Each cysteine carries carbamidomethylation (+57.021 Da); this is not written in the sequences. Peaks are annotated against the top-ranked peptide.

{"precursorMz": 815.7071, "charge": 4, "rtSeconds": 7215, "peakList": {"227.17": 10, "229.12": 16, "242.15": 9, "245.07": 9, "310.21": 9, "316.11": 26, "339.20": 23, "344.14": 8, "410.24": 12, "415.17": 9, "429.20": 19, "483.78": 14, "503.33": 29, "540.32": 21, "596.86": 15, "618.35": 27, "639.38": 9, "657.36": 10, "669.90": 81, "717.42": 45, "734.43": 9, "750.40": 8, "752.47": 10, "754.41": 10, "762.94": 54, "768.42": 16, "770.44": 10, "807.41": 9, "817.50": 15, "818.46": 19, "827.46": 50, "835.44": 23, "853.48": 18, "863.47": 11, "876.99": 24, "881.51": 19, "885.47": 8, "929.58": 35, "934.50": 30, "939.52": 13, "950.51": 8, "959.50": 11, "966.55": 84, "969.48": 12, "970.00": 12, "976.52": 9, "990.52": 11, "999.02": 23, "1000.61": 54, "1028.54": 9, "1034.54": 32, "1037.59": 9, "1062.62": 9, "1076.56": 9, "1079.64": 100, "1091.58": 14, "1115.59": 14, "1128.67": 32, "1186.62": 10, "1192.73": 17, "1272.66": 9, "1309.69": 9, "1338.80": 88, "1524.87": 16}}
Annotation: int. LI = 227.17 | int. VE = 229.12 | int. LQ = 242.15 | int. ED = 245.07 | int. PVL = 310.21 | int. AED = 316.11 | int. PLQ = 339.20 | int. EDV = 344.14 | int. PLQA = 410.24 | int. IAED = 429.20 | b9 2+ = 483.78 | y4 = 503.33 | b10 2+ = 540.32 | b11 2+ = 596.86 | y5 = 618.35 | b6 = 657.36 | y12 2+ = 669.90 | y6 = 717.42 | y13 2+ = 734.43 | b7 = 754.41 | y14 2+ = 762.94 | y15-H2O 2+ = 818.46 | y15 2+ = 827.46 | b8 = 853.48 | y16 2+ = 876.99 | y8 = 929.58 | y17 2+ = 934.50 | b9 = 966.55 | y18-NH3 2+ = 990.52 | y18 2+ = 999.02 | y9 = 1000.61 | y19 2+ = 1034.54 | b10-NH3 = 1062.62 | b10 = 1079.64 | y10 = 1128.67 | b11 = 1192.73 | y12 = 1338.80 | y14 = 1524.87
Match: VVESNKPVLIIAEDVEGEPLQALVVN(deam)SIRK (near certain)
Mods: deamidation on N26; Elemental formula: C145H247N37O47; Error: -2.5 ppm; Matched intensity: 79%; Backbone bonds with an ion: 19 of 29; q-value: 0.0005

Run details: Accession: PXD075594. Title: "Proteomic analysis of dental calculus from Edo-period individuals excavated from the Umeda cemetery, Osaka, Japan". Palaeoproteomic analysis of dental calculus from premodern commoners buried in an urban cemetery, used to identify dietary proteins and assess the accessibility of food items. Calculus from each individual was extracted separately, and EDTA and pellet fractions were analysed by LC-MS/MS alongside bone collagen stable isotope analysis. Recorded for this sample: organism: Homo sapiens; material: dental calculus (archaeological). The enzyme used for digestion was trypsin. Fragmentation was carried out by HCD, with Q Exactive Plus as the instrument.